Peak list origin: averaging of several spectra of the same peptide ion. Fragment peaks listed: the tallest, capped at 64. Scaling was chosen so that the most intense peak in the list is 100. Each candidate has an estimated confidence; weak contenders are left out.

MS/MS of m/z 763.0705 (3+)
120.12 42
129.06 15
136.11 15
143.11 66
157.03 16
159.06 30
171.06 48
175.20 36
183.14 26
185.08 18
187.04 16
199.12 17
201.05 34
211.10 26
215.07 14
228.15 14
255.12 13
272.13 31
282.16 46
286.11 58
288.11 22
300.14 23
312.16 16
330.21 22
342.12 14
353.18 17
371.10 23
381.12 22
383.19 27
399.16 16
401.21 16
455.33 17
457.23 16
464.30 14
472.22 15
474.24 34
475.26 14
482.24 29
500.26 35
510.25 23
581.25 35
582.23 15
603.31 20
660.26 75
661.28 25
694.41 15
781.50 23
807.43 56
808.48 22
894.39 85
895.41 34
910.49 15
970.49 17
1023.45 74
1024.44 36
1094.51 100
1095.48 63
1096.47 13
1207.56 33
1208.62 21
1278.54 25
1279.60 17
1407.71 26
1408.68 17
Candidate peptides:
- AVDLTPLAVEAIAESFGEWLR	99%
PTMs: none; Explained intensity: 67%; Bonds covered: 17 of 20
Peak assignments: 175.20 y1 | 288.11 y2 | 474.24 y3 | 603.31 y4 | 660.26 y5 | 807.43 y6 | 894.39 y7 | 1023.45 y8 | 1094.51 y9 | 1207.56 y10 | 1278.54 y11 | 1407.71 y12 | 171.06 b2 | 286.11 b3 | 399.16 b4 | 500.26 b5 | 781.50 b8 | 157.03 y1-18 | 457.23 y3-17 | 381.12 b4-18 | 482.24 b5-18 | 143.11 a2 | 472.22 a5 | 120.12 imm F | 159.06 imm W | 475.26 y3 isotope | 661.28 y5 isotope | 808.48 y6 isotope | 895.41 y7 isotope | 1024.44 y8 isotope | 1095.48 y9 isotope | 1208.62 y10 isotope | 1279.60 y11 isotope | 1408.68 y12 isotope

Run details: Derived from Zea mays. Precursor fragmentation: HCD. The fragment scans are low resolution (about ±0.5 m/z).